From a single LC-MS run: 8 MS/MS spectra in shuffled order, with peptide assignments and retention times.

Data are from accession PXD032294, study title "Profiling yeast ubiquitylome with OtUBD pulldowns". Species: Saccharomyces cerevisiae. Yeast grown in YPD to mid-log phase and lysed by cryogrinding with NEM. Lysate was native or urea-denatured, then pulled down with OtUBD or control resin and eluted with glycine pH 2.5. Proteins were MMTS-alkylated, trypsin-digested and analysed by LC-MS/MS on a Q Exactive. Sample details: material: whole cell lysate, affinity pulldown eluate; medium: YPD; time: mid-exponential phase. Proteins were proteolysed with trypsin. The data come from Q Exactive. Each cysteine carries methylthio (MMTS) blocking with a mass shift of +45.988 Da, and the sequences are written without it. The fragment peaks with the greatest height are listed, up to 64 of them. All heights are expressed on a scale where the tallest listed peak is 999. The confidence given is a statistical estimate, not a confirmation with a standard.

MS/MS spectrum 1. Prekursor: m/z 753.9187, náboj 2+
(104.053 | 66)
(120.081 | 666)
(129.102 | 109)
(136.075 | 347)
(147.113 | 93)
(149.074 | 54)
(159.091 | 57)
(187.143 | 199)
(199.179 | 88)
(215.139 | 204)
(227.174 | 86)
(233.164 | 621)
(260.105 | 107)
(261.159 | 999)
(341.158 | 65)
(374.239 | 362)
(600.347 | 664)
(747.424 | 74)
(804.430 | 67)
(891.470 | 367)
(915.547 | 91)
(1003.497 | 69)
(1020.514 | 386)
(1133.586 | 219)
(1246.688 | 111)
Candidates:
  IFILESGFPGWLK: almost certain
Annotated peaks:
147.11	y1
600.35	y5
747.42	y6
804.43	y7
891.47	y8
1020.51	y9
1133.59	y10
1246.69	y11
261.16	b2
374.24	b3
129.10	y1-H2O
1003.50	y9-NH3
233.16	a2
199.18	internal-IL-CO
227.17	internal-IL
341.16	internal-PGW
120.08	immonium F
159.09	immonium W
tR = 161.8 min

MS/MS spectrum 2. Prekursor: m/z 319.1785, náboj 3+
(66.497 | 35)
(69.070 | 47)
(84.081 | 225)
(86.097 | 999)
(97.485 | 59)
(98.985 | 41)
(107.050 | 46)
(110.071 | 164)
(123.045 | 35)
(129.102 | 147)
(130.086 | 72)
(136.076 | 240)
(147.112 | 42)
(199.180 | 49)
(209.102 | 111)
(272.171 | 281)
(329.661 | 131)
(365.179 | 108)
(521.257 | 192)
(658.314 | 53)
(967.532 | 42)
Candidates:
  IIAHGESTK: almost certain
Annotated peaks:
147.11	y1
521.26	y5
658.31	y6
329.66	y6++
365.18	y7++
129.10	y1-H2O
130.09	y1-NH3
199.18	a2
209.10	internal-AH
84.08	immonium K-NH3
86.10	immonium L/I
110.07	immonium H
tR = 19.4 min

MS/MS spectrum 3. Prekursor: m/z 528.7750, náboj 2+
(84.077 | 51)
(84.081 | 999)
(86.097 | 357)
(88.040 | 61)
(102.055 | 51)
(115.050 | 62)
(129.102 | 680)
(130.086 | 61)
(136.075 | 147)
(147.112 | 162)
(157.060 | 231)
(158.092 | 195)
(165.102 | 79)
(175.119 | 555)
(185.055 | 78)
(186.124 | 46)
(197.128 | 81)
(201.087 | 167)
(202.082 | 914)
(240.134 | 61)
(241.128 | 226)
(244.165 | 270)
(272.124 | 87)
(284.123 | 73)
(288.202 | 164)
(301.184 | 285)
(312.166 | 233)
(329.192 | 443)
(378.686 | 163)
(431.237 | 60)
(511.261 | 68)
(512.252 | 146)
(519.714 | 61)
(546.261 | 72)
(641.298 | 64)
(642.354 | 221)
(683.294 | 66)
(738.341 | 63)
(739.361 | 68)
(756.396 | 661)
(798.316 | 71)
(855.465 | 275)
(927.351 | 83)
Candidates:
  SNVNNNLGPK: almost certain
Annotated peaks:
147.11	y1
244.17	y2
301.18	y3
642.35	y6
756.40	y7
855.47	y8
202.08	b2
129.10	y1-H2O
130.09	y1-NH3
185.06	b2-NH3
284.12	b3-NH3
84.08	immonium K-NH3
86.10	immonium L/I
tR = 31.5 min

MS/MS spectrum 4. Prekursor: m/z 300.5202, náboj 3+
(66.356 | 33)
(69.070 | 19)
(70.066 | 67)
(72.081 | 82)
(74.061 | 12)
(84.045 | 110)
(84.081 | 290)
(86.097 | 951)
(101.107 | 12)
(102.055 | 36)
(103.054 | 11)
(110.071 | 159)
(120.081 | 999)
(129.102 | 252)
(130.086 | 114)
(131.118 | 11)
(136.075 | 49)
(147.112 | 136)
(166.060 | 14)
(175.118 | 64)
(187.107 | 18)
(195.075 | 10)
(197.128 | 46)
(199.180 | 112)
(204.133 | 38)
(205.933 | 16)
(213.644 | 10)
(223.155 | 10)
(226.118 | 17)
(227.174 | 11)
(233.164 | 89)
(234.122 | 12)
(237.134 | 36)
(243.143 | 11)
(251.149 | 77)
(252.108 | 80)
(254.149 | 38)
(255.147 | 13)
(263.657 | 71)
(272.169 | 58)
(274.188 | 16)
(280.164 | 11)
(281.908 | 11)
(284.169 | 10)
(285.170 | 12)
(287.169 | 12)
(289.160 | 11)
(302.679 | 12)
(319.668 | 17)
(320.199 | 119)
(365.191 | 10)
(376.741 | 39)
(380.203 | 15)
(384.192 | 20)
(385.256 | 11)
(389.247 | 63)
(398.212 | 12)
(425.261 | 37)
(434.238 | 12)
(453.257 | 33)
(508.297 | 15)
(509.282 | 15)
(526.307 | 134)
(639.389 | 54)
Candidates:
  FILHNKK: almost certain
Annotated peaks:
147.11	y1
74.06	y1++
389.25	y3
526.31	y4
263.66	y4++
639.39	y5
320.20	y5++
376.74	y6++
129.10	y1-H2O
130.09	y1-NH3
508.30	y4-H2O
509.28	y4-NH3
255.15	y4-NH3++
233.16	a2
199.18	internal-IL-CO
223.16	internal-LH-CO
227.17	internal-IL
243.14	internal-NK
251.15	internal-LH
252.11	internal-HN
365.19	internal-LHN
380.20	internal-HNK
84.08	immonium K-NH3
86.10	immonium L/I
101.11	immonium K
110.07	immonium H
120.08	immonium F
tR = 29.7 min

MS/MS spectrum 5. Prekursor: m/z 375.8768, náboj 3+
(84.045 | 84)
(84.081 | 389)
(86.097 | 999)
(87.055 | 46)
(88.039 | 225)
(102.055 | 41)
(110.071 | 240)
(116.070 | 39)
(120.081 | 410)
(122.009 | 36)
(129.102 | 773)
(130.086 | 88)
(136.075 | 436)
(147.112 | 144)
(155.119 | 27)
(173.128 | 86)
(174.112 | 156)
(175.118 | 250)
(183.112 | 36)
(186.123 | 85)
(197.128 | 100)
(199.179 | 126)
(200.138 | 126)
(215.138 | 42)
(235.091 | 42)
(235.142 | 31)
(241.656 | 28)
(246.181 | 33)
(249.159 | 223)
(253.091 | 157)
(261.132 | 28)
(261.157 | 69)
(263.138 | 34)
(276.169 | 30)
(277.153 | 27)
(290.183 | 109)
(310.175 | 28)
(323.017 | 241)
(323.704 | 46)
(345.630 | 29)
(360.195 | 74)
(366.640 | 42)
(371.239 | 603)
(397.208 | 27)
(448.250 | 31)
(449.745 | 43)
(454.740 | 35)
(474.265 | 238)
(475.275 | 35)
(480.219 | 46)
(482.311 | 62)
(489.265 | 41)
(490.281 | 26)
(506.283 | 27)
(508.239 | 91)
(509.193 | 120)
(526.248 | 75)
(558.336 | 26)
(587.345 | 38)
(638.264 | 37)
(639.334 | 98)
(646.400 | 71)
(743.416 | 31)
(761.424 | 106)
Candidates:
  NLHDFKPVR: almost certain
Annotated peaks:
175.12	y1
371.24	y3
186.12	y3++
646.40	y5
323.70	y5++
761.42	y6
449.75	y7++
506.28	y8++
480.22	b4
482.31	y4-NH3
241.66	y4-NH3++
743.42	y6-H2O
87.06	a1
200.14	a2
84.08	immonium K-NH3
86.10	immonium L/I
88.04	immonium D
110.07	immonium H
120.08	immonium F
tR = 46.2 min

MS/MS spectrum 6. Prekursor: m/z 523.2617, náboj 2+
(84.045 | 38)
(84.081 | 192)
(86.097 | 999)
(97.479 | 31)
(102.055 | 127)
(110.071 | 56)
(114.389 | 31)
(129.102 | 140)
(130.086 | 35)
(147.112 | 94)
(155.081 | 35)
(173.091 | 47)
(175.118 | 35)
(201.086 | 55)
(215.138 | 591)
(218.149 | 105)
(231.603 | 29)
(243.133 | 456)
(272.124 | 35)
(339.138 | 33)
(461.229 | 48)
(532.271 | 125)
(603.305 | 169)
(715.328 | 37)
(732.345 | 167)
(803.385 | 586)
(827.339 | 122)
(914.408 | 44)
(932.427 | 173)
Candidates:
  IEAEAANEAK: almost certain
Annotated peaks:
147.11	y1
218.15	y2
461.23	y4
532.27	y5
603.31	y6
732.35	y7
803.39	y8
932.43	y9
243.13	b2
129.10	y1-H2O
130.09	y1-NH3
715.33	y7-NH3
914.41	y9-H2O
215.14	a2
173.09	internal-EA-CO
201.09	internal-EA
272.12	internal-AEA
84.05	immonium E-H2O
84.08	immonium K-NH3
86.10	immonium L/I
102.06	immonium E
tR = 28.8 min

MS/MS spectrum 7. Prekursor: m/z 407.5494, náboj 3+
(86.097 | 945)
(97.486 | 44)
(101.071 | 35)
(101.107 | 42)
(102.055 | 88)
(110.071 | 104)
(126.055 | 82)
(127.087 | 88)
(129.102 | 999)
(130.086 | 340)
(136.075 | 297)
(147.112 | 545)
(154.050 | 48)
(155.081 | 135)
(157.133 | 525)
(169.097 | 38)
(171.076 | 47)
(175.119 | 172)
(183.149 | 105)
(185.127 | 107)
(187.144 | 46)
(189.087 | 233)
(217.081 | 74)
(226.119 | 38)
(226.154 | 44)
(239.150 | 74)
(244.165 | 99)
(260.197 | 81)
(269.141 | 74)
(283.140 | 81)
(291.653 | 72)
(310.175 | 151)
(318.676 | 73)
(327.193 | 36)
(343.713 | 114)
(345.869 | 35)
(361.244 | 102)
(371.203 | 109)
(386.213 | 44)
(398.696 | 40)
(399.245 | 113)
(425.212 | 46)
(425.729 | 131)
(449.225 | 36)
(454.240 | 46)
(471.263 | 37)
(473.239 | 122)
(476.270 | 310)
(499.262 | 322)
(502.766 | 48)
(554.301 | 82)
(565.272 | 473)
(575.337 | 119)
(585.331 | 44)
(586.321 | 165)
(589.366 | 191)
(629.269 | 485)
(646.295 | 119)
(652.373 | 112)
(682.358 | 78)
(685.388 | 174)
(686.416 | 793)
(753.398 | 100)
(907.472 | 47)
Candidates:
  VRDQM[Oxidation]VDTLK: almost certain
Annotated peaks:
147.11	y1
260.20	y2
361.24	y3
476.27	y4
575.34	y5
371.20	b3
499.26	b4
646.30	b5
129.10	y1-H2O
130.09	y1-NH3
239.15	b2-NH3
629.27	b5-NH3
386.21	precursor-CH4SO+++
86.10	immonium L/I
101.07	immonium Q
101.11	immonium K
tR = 34.4 min

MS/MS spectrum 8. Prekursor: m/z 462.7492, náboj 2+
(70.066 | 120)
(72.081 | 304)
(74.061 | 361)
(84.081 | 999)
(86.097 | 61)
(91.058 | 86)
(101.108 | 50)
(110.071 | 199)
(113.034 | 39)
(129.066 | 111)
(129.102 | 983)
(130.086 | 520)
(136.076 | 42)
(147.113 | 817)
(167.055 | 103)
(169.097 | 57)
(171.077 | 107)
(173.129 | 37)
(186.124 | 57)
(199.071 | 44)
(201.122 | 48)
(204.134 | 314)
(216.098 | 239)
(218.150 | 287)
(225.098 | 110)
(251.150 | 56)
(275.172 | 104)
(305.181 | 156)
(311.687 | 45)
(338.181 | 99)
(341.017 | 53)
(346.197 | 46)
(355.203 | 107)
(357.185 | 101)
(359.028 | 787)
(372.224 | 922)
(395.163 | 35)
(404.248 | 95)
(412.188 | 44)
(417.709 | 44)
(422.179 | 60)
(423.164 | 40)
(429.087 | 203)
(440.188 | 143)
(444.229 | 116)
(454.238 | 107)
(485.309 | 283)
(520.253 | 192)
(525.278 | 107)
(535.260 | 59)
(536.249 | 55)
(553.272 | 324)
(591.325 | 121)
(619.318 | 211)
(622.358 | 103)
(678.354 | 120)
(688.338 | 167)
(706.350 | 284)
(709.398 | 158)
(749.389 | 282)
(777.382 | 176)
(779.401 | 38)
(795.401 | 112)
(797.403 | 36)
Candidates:
  TNSHLPAGK: almost certain
Annotated peaks:
147.11	y1
204.13	y2
275.17	y3
372.22	y4
485.31	y5
311.69	y6++
709.40	y7
355.20	y7++
216.10	b2
440.19	b4
553.27	b5
129.10	y1-H2O
130.09	y1-NH3
186.12	y2-H2O
346.20	y7-H2O++
199.07	b2-NH3
422.18	b4-H2O
423.16	b4-NH3
535.26	b5-H2O
536.25	b5-NH3
74.06	a1
525.28	a5
454.24	precursor-NH3++
129.07	internal-AG
169.10	internal-PA
225.10	internal-SH
251.15	internal-HL
338.18	internal-SHL
70.07	immonium P
84.08	immonium K-NH3
86.10	immonium L/I
101.11	immonium K
110.07	immonium H
tR = 22.3 min